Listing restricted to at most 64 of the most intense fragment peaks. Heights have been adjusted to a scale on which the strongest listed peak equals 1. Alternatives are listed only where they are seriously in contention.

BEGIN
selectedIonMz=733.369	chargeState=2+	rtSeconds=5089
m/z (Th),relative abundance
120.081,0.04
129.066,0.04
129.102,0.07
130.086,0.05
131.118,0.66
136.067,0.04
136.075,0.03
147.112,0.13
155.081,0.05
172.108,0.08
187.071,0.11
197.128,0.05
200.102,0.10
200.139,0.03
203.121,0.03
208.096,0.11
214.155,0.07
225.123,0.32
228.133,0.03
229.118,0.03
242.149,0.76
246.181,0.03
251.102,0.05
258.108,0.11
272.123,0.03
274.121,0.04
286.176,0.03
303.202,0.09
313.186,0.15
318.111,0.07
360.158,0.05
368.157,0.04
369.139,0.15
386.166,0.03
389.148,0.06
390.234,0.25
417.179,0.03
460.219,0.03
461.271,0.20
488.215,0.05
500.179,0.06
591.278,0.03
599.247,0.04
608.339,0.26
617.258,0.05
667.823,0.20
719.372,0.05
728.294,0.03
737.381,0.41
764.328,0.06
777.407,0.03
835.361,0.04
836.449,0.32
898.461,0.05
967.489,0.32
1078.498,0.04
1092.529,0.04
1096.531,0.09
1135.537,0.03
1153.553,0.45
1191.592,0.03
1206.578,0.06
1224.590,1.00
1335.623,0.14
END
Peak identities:
- 147.112: y1 +K
- 246.181: y2 +V
- 303.202: y3 +G
- 390.234: y4 +S
- 461.271: y5 +A
- 608.339: y6 +F
- 737.381: y7 +E
- 836.449: y8 +V
- 967.489: y9 +M
- 1096.531: y10 +E
- 1153.553: y11 +G
- 1224.590: y12 +A
- 242.149: b2 +IQ
- 313.186: b3 +A
- 129.102: y1-H2O
- 130.086: y1-NH3
- 286.176: y3-NH3
- 719.372: y7-H2O
- 1135.537: y11-H2O
- 1206.578: y12-H2O
- 1335.623: y13-NH3
- 667.823: y13-H2O²⁺
- 225.123: b2-NH3
- 214.155: a2
- 129.066: internal AG
- 172.108: internal QA-CO
- 187.071: internal GE
- 200.102: internal QA
- 229.118: internal VE
- 258.108: internal AGE
- 318.111: internal GEM
- 360.158: internal EMV
- 386.166: internal QAGE
- 389.148: internal AGEM
- 417.179: internal GEMV
- 120.081: Imm-F
Possible identities:
1) IQAGEMVEFASGVK [0.99]
Mods: none
Molecular formula: C64H104N16O21S
Monoisotopic mass: 1464.7283 Da
Intensity explained: 77%
Backbone bonds with an ion: 12 of 13
From protein: ATP synthase subunit alpha, mitochondrial (ATPA, P26854)
Protein positions: 48-61
Residues the ladder does not order: I1-Q2

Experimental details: Derived from Marchantia polymorpha. Enzymatic digestion was performed using trypsin. Peptides were fragmented with HCD and the spectra were recorded on Orbitrap Exploris 480.